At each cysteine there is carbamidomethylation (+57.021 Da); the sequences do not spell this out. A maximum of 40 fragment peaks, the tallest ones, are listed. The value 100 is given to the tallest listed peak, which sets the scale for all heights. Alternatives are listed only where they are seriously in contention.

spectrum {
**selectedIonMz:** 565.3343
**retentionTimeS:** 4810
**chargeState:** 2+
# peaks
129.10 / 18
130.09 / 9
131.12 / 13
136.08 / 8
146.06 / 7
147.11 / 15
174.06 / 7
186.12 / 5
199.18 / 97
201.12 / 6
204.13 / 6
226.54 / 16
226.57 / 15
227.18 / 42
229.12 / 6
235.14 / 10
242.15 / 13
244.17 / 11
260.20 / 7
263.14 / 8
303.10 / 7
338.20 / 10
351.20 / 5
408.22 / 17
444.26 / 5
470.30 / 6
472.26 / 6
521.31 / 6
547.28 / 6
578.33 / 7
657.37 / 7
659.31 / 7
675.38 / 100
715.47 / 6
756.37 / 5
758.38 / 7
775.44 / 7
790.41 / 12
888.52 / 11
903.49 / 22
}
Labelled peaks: y1 +K 147.11, y2 +G 204.13, y3 +F 351.20, y4 +G 408.22, y5 +I 521.31, y6 +G 578.33, y7 +P 675.38, y7++ 338.20, y8 +D 790.41, y9 +L 903.49, b2 +LI 227.18, y1-H2O 129.10, y1-NH3 130.09, y2-H2O 186.12, a2 199.18, internal LD-CO 201.12, internal LD 229.12, internal PGIGF 472.26
Match: LILDPGIGFGK
Confidence: medium, 75%
Also possible: LIIDPGIGFGK [very low, 25%]

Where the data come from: Derived from Fervidobacterium pennivorans DSM 9078. Sample details: strain: DSM 9078; genome: CP003260. The protease here was trypsin. The measurements were made on Orbitrap Exploris 480.